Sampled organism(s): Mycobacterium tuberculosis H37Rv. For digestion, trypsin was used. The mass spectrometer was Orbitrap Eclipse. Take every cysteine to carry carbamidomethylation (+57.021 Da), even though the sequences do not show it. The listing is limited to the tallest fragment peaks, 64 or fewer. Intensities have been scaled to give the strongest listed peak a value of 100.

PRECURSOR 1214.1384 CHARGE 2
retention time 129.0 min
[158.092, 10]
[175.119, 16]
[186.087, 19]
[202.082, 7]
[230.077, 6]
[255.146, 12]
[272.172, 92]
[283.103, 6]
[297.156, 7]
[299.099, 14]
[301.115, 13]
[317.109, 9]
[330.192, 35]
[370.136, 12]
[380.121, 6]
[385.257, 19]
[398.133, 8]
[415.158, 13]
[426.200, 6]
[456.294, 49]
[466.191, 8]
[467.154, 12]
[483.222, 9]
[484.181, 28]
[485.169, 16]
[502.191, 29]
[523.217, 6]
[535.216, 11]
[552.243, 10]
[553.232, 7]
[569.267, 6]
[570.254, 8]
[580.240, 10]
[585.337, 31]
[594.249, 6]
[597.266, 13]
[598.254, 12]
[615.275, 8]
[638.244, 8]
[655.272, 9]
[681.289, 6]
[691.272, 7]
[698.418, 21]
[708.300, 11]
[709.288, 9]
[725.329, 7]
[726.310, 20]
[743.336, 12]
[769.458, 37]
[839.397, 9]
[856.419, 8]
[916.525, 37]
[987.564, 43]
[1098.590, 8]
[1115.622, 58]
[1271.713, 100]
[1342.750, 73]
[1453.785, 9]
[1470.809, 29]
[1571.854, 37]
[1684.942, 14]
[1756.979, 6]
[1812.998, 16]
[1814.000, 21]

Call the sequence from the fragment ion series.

The neutral mass is 2426.262 Da for the 2+ precursor at m/z 1214.1384.

y series | from C-terminus | start H2O + H+ (19.018):
y1 175.119: +156.101 = R
y2 272.172: +97.053 = P
y3 385.257: +113.085 = L/I
y4 456.294: +71.037 = A
y5 585.337: +129.043 = E
y6 698.418: +113.081 = L/I
y7 769.458: +71.040 = A
y8 916.525: +147.067 = F
y9 987.564: +71.039 = A
y10 1115.622: +128.058 = Q
y 1271.713: +156.091 = a gap that could be R, or G + V
y 1342.750: +71.037 = A
y 1470.809: +128.059 = Q
y 1571.854: +101.045 = T
y 1684.942: +113.088 = L/I
y 1812.998: +128.056 = a gap that could be Q, or A + G
MH+ minus the last y ion: 614.27 = a stretch that the mass alone does not identify

b ions, from the N-terminus, starting at a proton (1.007):
b2 186.087: +185.080 = a gap that could be A + N, or G + Q
b3 301.115: +115.028 = D
b4 415.158: +114.043 = N
b5 502.191: +87.033 = S
b6 615.275: +113.084 = L/I
b 743.336: +128.061 = a gap that could be Q, or A + G
b 856.419: +113.083 = L/I

These steps get as far as (185.080 Da)DNSL(128.061 Da)LTQA(156.091 Da)QAFALEALPR, leaving the gaps open. Leu and Ile weigh the same, so both are written L.

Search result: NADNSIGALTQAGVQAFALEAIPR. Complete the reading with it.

185.080 Da is NA, whose residues add up to 185.080.
128.061 Da is GA, whose residues add up to 128.059.
156.091 Da is GV, whose residues add up to 156.090.
Its calculated mass is 2426.255 Da, and the precursor gives 2426.262.

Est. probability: 99%
What each peak is: y12+ 1271.713, y2+ 272.172, y13+ 1342.750, y10+ 1115.622, y4+ 456.294, y9+ 987.564, y7+ 769.458, y8+ 916.525, y15+ 1571.854, y5+ 585.337, b5+ 502.191, y14+ 1470.809, b5-H2O+ 484.181, y18+ M+1 1814.000, y6+ 698.418, b8-NH3+ 726.310, y3+ 385.257, b2+ 186.087, y1+ 175.119, y18+ 1812.998, int. DNS-H2O 299.099, y16+ 1684.942, b3+ 301.115, b6-H2O+ 597.266, b4+ 415.158, b8+ 743.336, b6-NH3+ 598.254, y2-NH3+ 255.146, a2+ 158.092, b7-NH3+ 655.272, int. DNS 317.109, b9-NH3+ 839.397, y14-NH3+ 1453.785, b9+ 856.419, b4-NH3+ 398.133, b6+ 615.275, y10-NH3+ 1098.590, int. NS 202.082, b8-H2O+ 725.329, b3-H2O+ 283.103, int. DN 230.077